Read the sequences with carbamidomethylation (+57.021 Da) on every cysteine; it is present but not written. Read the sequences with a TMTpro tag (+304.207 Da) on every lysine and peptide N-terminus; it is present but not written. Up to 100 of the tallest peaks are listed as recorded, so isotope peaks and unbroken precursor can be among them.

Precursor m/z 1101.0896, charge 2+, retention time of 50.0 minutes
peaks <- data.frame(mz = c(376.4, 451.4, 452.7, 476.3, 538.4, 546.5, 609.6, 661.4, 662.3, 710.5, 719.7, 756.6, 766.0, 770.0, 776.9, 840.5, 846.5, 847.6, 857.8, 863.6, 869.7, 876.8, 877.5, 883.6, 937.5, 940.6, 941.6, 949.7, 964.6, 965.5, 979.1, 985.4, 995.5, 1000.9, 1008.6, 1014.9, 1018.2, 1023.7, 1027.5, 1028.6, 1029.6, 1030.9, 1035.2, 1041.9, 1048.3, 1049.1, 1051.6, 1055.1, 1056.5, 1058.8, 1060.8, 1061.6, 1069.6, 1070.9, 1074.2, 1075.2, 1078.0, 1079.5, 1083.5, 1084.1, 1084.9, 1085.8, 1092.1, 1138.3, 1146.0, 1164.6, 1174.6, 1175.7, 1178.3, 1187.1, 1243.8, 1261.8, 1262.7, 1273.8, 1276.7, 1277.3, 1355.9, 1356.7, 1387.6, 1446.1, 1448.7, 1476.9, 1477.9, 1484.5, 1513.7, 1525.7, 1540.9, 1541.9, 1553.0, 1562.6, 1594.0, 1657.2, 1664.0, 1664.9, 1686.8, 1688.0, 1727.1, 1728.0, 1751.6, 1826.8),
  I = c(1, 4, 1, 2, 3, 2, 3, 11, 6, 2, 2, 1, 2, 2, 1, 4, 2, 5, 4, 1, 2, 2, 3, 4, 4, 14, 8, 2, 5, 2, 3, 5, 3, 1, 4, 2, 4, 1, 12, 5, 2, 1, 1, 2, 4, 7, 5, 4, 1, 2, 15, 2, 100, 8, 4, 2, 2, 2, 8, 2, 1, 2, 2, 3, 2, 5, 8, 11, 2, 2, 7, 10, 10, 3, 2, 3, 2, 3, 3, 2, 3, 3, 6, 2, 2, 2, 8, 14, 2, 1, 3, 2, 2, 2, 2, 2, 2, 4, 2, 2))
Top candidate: AVADGQSQISPSM[+15.9949]ASK - 0.99
Modifications: oxidation on M13; Theoretical neutral mass: 2200.1655 Da; Mass error: -0.4 ppm; Bond coverage: 8 of 15; Residues whose order the peaks leave open: A1-V2, A3-D4, G5-Q6, S7-I9, P11-M13
Matched peaks: y6 940.6, y7 1027.5, b4 661.4, b10 1261.8, y6 M+1 941.6, y12 1540.9, b9 1174.6, b10-H2O 1243.8, b4 M+1 662.3, y7 M+1 1028.6, y1 451.4, y3 609.6, y2 538.4, y14 1727.1, y10 1355.9

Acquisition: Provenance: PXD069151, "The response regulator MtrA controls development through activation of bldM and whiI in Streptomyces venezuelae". Source organism: Streptomyces venezuelae. Experimental condition: strain: NRRL B-65442; material: mycelium from agar colonies; time: 5 days; mixed channels: wild type and mtrA deletion, each on MYM agar and R2YE agar; genome: NZ_CP018074.1. Proteins were cut into peptides with trypsin. Which instrument and fragmentation? Orbitrap Eclipse and CID. Fragment tolerance: 0.5 m/z.